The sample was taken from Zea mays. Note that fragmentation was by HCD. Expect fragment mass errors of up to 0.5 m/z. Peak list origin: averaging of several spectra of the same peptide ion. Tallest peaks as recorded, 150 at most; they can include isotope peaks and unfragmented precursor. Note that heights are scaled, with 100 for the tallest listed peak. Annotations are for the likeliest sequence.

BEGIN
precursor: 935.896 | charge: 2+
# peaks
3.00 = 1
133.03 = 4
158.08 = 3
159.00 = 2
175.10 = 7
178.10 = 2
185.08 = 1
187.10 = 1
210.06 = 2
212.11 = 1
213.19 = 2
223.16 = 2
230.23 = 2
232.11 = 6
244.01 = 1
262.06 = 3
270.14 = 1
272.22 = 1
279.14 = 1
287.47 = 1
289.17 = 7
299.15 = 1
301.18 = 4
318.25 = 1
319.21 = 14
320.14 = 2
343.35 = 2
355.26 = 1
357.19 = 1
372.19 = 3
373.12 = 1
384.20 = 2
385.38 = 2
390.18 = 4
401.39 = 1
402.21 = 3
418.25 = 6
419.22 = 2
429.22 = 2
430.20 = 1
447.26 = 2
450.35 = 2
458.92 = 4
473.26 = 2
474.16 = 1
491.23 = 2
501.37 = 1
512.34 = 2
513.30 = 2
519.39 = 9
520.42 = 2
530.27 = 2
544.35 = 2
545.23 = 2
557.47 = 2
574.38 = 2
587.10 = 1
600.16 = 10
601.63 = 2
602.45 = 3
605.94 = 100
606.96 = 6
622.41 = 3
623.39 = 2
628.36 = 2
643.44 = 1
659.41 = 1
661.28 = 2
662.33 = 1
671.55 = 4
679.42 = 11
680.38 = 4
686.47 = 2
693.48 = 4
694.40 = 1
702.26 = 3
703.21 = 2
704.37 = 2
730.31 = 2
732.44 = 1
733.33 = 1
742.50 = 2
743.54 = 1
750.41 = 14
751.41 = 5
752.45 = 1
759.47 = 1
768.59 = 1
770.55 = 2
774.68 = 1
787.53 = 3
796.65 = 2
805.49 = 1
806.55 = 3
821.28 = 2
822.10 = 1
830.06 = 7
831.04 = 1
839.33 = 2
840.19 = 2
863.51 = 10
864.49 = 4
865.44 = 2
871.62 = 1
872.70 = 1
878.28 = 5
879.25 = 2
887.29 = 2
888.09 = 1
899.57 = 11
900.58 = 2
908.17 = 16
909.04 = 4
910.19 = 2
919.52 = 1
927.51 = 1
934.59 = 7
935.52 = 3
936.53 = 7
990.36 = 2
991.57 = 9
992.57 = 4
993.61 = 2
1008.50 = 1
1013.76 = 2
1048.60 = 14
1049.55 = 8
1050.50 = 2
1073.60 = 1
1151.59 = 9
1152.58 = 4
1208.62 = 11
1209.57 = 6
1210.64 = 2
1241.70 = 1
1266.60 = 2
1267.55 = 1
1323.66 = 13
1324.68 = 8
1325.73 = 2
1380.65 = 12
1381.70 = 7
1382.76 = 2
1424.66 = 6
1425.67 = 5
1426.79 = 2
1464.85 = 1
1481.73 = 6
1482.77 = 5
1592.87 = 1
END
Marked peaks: 158.08 = y1-NH3 | 175.10 = y1 | 232.11 = y2 | 262.06 = b2 | 301.18 = y3-H2O | 319.21 = y3 | 372.19 = b3-H2O | 390.18 = b3 | 418.25 = y4 | 419.22 = y4 M+1 | 519.39 = y5 | 520.42 = y5 M+1 | 530.27 = b5-H2O | 679.42 = y6 | 680.38 = y6 M+1 | 750.41 = y7 | 751.41 = y7 M+1 | 863.51 = y8 | 864.49 = y8 M+1 | 991.57 = y10 | 992.57 = y10 M+1 | 1048.60 = y11 | 1049.55 = y11 M+1 | 1208.62 = y12 | 1209.57 = y12 M+1 | 1323.66 = y13 | 1324.68 = y13 M+1 | 1380.65 = y14 | 1381.70 = y14 M+1 | 1481.73 = y15 | 1482.77 = y15 M+1
Hits: {"TC[Carbamidomethyl]QTGDC[Carbamidomethyl]GGALAC[Carbamidomethyl]TVSGR": 0.99}
Modified residues: carbamidomethylation on C2, carbamidomethylation on C7 and carbamidomethylation on C13; Chemical formula: C70H119N25O29S3; Cleavages seen: 15 of 17; Residues the ladder does not order: T1-C2, G9-A10